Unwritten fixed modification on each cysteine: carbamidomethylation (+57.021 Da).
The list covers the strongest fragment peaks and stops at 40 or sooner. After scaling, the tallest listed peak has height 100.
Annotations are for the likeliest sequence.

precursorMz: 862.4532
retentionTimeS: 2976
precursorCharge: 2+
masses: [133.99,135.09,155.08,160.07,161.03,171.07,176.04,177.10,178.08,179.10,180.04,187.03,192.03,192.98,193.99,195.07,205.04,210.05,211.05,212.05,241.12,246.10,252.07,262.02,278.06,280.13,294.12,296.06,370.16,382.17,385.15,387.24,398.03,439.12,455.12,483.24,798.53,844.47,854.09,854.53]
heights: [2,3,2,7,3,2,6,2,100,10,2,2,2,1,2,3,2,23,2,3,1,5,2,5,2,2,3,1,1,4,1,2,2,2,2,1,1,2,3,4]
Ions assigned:
854.53  y8
Proposed peptides:
* RVGGLEEEPESVGPLR | more likely than not
Measured neutral mass: 1722.892 Da

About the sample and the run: The protein sample was treated with trypsin for digestion. Fragmentation mode: HCD. Fragment m/z values are accurate only to about 0.5.